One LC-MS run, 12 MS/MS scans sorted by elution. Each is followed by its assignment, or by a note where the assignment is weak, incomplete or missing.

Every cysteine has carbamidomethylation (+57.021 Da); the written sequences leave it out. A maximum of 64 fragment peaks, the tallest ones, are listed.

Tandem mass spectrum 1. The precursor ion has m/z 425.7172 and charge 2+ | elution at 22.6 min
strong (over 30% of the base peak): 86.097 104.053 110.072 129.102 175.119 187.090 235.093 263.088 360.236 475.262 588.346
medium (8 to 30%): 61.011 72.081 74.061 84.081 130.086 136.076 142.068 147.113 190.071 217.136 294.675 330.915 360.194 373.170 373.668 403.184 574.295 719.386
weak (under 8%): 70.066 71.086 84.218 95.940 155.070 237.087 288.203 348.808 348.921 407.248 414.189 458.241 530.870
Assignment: MMIDGKR (confidence 0.99)
Error: -0.3 ppm
Share of listed intensity explained: 58%
Backbone bonds with an ion: 5 of 6
Source protein: Small ribosomal subunit protein uS7 (rpsG, A0ABN3ZGN3)
Position in protein: 30-36
Annotated peaks: 104.05: M immonium | 588.35: y5 | 235.09: a2 | 360.24: y3 | 475.26: y4 | 86.10: L/I immonium | 263.09: b2 | 175.12: y1 | 84.08: K-NH3 immonium | 294.68: y5++ | 719.39: y6 | 360.19: y6++ | 458.24: y4-NH3

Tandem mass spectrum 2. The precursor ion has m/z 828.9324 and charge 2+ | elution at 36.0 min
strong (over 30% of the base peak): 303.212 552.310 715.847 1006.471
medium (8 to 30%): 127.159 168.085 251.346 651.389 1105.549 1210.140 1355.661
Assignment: LITSHVSEDVSADKR (confidence 0.90)
Error: +1.4 ppm
Share of listed intensity explained: 71%
Backbone bonds with an ion: 4 of 14
Source protein: Geranyltranstransferase (BATR1942_10450, A0ABN3ZFK4)
Position in protein: 125-139
Annotated peaks: 303.21: y2 | 1006.47: y9 | 715.85: y13++ | 552.31: b5 | 1105.55: y10 | 651.39: b6

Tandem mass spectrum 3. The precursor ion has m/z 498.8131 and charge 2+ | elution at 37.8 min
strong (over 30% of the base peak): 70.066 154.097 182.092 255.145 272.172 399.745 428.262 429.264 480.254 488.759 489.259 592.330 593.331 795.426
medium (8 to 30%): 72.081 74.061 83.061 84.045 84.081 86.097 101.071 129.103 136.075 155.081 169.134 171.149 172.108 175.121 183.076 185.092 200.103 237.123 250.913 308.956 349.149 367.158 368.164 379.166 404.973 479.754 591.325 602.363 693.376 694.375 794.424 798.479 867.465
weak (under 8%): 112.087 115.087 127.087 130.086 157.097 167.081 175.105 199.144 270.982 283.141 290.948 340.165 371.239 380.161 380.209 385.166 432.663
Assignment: VVPVEIGKR (confidence 0.85); anything else (confidence 0.15)
Error: -1.1 ppm
Share of listed intensity explained: 18%
Backbone bonds with an ion: 3 of 8
Source protein: Hydrolase (BATR1942_13555, A0ABM5M0S5)
Position in protein: 228-236
Annotated peaks: 399.75: y7++ | 70.07: P immonium | 175.12: y1 | 171.15: a2 | 84.05: E-H2O immonium | 798.48: y7 | 602.36: y5 | 72.08: V immonium | 86.10: L/I immonium | 84.08: K-NH3 immonium | 112.09: R-NH3 immonium | 199.14: b2

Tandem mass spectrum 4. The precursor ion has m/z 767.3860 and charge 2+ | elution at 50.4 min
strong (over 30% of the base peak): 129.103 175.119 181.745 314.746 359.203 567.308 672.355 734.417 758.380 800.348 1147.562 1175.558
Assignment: SSPEGARDYLVPSR (confidence 0.90)
Error: -0.6 ppm
Share of listed intensity explained: 64%
Backbone bonds with an ion: 4 of 13
Source protein: Aspartate--tRNA(Asp/Asn) ligase (aspS, A0ABM5LZS3)
Position in protein: 174-187
Annotated peaks: 734.42: y6 | 359.20: y3 | 800.35: b8 | 175.12: y1 | 1175.56: b11 | 567.31: y10++ | 758.38: precursor-H2O++

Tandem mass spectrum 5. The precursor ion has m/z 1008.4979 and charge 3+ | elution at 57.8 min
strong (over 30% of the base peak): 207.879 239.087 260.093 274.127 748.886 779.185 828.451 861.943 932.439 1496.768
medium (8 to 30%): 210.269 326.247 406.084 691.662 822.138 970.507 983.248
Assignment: IVDSGVQQQTNMPEPQTAEAAPQQAEKK (confidence 0.60); anything else (confidence 0.40)
Annotated peaks: 828.45: y7 | 748.89: y14++ | 861.94: y16++ | 1496.77: y14

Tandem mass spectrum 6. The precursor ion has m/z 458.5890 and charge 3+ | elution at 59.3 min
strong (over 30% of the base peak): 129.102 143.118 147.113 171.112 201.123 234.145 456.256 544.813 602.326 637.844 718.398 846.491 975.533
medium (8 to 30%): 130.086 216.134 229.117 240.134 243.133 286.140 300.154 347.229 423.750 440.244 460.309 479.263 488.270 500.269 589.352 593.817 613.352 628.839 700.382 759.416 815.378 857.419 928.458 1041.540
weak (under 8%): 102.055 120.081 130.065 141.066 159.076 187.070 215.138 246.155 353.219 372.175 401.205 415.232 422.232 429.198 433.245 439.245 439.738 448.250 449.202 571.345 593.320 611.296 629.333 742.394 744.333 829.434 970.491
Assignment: VADLEKEELLSK (confidence 0.99)
Error: +0.2 ppm
Share of listed intensity explained: 80%
Backbone bonds with an ion: 11 of 11
Source protein: ATP-dependent Clp protease ATP-binding subunit ClpX (clpX, A0ABM5LZN5)
Position in protein: 272-283
Annotated peaks: 143.12: a2 | 637.84: y11++ | 129.10: y1-H2O | 602.33: y10++ | 234.15: y2 | 171.11: b2 | 201.12: internal LS | 718.40: y6 | 846.49: y7 | 544.81: y9++ | 147.11: y1 | 975.53: y8 | 130.09: y1-NH3 | 216.13: y2-H2O | 479.26: y8-H2O++ | 229.12: internal DL | 423.75: y7++ | 347.23: y3 | 460.31: y4 | 589.35: y5 | 300.15: internal ADL | 286.14: b3 | 628.84: y11-H2O++ | 488.27: y8++ | 243.13: internal LE | 593.82: y10-NH3++ | 700.38: y6-H2O | 500.27: internal LEKE | 429.20: internal ADLE | 187.07: internal AD | 215.14: internal LE-CO | 102.06: E immonium | 372.18: internal EEL | 159.08: internal AD-CO | 571.35: y5-H2O | 593.32: y10-H2O++ | 415.23: y7-NH3++ | 629.33: y11-NH3++

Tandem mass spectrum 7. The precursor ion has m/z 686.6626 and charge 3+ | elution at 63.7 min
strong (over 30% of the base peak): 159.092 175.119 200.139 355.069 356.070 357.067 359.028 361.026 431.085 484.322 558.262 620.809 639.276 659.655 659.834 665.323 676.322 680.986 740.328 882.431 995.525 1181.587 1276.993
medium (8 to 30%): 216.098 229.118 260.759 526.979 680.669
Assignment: WAERLPEIADHTSTM[+15.9949]ER (confidence 0.90)
Error: +1.1 ppm
Share of listed intensity explained: 41%
Backbone bonds with an ion: 6 of 16
Source protein: Ribonuclease R (rnr, A0ABM5M0Y5)
Position in protein: 589-605
Annotated peaks: 665.32: precursor-CH4SO+++ | 680.99: precursor-NH3+++ | 1181.59: b10 | 175.12: y1 | 740.33: y6 | 639.28: y5 | 659.83: b11++ | 995.53: b8 | 159.09: W immonium | 676.32: y6-CH4SO | 882.43: b7 | 680.67: precursor-H2O+++

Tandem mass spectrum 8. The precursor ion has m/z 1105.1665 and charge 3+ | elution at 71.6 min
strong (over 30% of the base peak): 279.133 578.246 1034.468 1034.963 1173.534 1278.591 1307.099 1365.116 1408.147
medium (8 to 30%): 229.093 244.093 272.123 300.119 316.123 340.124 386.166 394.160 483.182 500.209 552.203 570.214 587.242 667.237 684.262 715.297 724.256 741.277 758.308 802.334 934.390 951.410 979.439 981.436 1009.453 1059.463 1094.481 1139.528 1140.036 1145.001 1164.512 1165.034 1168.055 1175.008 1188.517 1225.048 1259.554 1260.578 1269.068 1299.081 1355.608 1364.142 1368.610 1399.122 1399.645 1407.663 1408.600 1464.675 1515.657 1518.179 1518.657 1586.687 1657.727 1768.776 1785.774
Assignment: AAENNSNGPIGTTETAQAAQQAEKESHPSDPY (confidence 0.99)
Error: +0.3 ppm
Share of listed intensity explained: 75%
Backbone bonds with an ion: 22 of 31
Source protein: Catalase (BATR1942_17275, A0ABM5M2Q5)
Position in protein: 516-547
Annotated peaks: 578.25: y5 | 1173.53: y22++ | 279.13: y2 | 1278.59: y24++ | 1307.10: y25++ | 1034.96: y19-H2O++ | 1408.15: b28-H2O++ | 1094.48: y20++ | 741.28: b8-NH3 | 1364.14: y26++ | 1259.55: y11 | 570.21: b6-NH3 | 1407.66: y27++ | 1165.03: y22-NH3++ | 802.33: y7 | 1768.78: y16-NH3 | 758.31: b8 | 1586.69: y14 | 244.09: internal EN | 483.18: b5-NH3 | 500.21: b5 | 1145.00: y21++ | 1657.73: y15 | 587.24: b6 | 951.41: b10-NH3 | 979.44: y18++ | 1399.12: y27-NH3++ | 1059.46: y9 | 394.16: y3 | 1355.61: y26-NH3++ | 684.26: b7-NH3 | 300.12: internal PSD | 1164.51: y22-H2O++ | 1464.68: y28++ | 1188.52: y10 | 272.12: b3 | 1518.18: b30++ | 316.12: internal NNS | 715.30: y6 | 1368.61: b27++ | 386.17: b4 | 1515.66: y13 | 229.09: internal NN | 1785.77: y16

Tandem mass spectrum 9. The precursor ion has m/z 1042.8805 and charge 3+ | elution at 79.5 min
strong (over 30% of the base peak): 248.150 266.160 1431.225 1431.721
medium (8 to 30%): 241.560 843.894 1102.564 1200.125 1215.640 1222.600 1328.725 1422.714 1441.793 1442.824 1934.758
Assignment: HKPTYTPHVDTGDHVIIINAEQIELTGK (confidence 0.60); anything else (confidence 0.40)
Annotated peaks: 1431.72: y26++ iso1 | 266.16: b2 | 1431.23: y26++ | 248.15: b2-H2O | 1102.56: y10 | 1441.79: y13 | 1215.64: y11 | 1200.13: y22++ | 1328.73: y12 | 1422.71: y26-NH3++

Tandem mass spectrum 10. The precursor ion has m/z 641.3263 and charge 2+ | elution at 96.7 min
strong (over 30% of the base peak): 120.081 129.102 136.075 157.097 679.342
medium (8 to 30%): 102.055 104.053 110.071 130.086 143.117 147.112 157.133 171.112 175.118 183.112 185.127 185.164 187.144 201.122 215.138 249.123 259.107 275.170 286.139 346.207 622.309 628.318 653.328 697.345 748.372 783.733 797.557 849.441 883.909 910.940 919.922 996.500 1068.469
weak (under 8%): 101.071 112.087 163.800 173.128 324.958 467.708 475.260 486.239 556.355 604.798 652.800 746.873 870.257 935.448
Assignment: GVEFGIGFEAAGK (confidence 0.99)
Error: -1.6 ppm
Share of listed intensity explained: 47%
Backbone bonds with an ion: 8 of 12
Source protein: Chorismate synthase (aroC, A0ABM5LY20)
Position in protein: 257-269
Annotated peaks: 129.10: a2 | 120.08: F immonium | 679.34: y7 | 157.10: b2 | 849.44: y9 | 996.50: y10 | 102.06: E immonium | 147.11: y1 | 130.09: y1-NH3 | 171.11: internal GI | 143.12: internal GI-CO | 286.14: b3 | 275.17: y3 | 622.31: y6 | 346.21: y4

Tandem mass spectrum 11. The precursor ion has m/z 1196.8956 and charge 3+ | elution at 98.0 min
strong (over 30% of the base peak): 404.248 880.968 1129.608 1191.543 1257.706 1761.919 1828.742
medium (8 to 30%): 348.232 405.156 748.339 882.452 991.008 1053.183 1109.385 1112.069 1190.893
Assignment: SSEECCEQVEKELGYPCFVKPANLGSSVGISK (confidence 0.60); anything else (confidence 0.40)
Annotated peaks: 1129.61: y12 | 880.97: y17++ | 1828.74: b15 | 1257.71: y13 | 404.25: y4 | 1109.39: b9 | 1190.89: precursor-H2O+++ | 991.01: y19++ | 1112.07: y21++ | 405.16: internal PCF

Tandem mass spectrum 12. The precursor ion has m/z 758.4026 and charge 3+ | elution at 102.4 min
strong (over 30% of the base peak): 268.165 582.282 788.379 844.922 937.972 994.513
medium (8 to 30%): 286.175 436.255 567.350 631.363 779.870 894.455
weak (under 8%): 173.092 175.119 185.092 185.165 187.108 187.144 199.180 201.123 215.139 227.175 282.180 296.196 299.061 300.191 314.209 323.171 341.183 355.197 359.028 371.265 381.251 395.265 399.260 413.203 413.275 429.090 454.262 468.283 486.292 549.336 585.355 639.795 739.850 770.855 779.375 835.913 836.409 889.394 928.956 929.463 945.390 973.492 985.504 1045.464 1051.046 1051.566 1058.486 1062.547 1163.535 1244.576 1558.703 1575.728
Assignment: ATIISVIPSIDTGVCDAQTRR (confidence 0.99)
Error: +0.6 ppm
Share of listed intensity explained: 86%
Backbone bonds with an ion: 11 of 20
Source protein: Thiol peroxidase (tpx, A0ABM5M002)
Position in protein: 46-66
Annotated peaks: 788.38: y14++ | 937.97: y17++ | 268.17: b3-H2O | 844.92: y15++ | 582.28: y10++ | 994.51: y18++ | 894.46: y16++ | 631.36: y5 | 286.18: b3 | 779.87: y14-NH3++ | 567.35: b6-H2O | 199.18: internal II-CO | 175.12: y1 | 282.18: internal ISV-H2O | 173.09: b2 | 371.27: a4 | 1051.05: y19++ | 413.20: internal PSID | 779.38: y14-H2O++ | 300.19: internal ISV | 929.46: y17-NH3++ | 836.41: y15-NH3++ | 399.26: b4 | 201.12: internal IS | 739.85: y13++ | 413.28: internal IISV | 227.18: internal II | 468.28: b5-H2O | 215.14: internal TI | 187.11: internal SV | 187.14: internal TI-CO | 585.36: b6 | 835.91: y15-H2O++ | 296.20: internal IIS-H2O | 185.09: internal PS | 889.39: y7-NH3 | 486.29: b5 | 985.50: y18-H2O++ | 381.25: b4-H2O | 639.80: y11++ | 314.21: internal IIS

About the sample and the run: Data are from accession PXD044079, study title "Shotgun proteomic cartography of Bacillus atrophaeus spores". The sample comes from Bacillus atrophaeus ATCC 9372. Conditions of this sample: strain: ATCC 9372; material: spores; extract: SDS-PAGE single band, trypsin digest. The digestion used trypsin. Instrument = Q Exactive HF.